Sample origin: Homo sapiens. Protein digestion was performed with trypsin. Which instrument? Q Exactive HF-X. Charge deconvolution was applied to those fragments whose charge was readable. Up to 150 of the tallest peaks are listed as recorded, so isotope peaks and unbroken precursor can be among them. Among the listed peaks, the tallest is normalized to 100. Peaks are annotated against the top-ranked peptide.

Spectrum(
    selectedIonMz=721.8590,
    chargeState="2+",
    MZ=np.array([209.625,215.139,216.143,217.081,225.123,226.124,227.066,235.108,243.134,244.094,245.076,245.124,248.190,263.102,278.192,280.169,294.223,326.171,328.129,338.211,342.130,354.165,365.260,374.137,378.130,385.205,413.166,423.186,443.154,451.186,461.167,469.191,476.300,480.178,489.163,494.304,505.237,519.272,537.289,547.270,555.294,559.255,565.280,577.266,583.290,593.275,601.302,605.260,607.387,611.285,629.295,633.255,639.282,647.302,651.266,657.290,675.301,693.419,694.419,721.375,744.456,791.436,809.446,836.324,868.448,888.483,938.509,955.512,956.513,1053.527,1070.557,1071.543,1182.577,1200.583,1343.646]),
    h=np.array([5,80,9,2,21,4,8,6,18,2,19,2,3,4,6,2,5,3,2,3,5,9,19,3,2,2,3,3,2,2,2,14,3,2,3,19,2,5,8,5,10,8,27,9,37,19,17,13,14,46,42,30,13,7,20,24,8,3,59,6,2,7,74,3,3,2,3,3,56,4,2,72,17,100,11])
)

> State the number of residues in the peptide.
Number of residues: 12.

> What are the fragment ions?
- 294.223: y_2
- 365.260: y_3
- 494.304: y_4
- 607.387: y_5
- 694.419: y_6
- 809.446: y_7
- 956.513: y_8
- 1071.543: y_9
- 1200.583: y_10
- 243.134: b_2
- 836.324: b_7
- 791.436: y_7-H2O
- 938.509: y_8-H2O
- 1053.527: y_9-H2O
- 1182.577: y_10-H2O
- 225.123: b_2-H2O
- 354.165: b_3-H2O
- 469.191: b_4-H2O
- 215.139: a_2
- 217.081: int. ED-CO
- 227.066: int. ED-H2O
- 235.108: int. DF-CO
- 245.076: int. ED
- 263.102: int. DF
- 378.130: int. DFD
- 216.143: a_2 isotope
- 226.124: b_2-H2O isotope

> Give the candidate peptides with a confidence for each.
- EIEDFDSLEALR(+6) [0.99]

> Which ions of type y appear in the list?
y2, y3, y4, y5, y6, y7, y8, y9 and y10.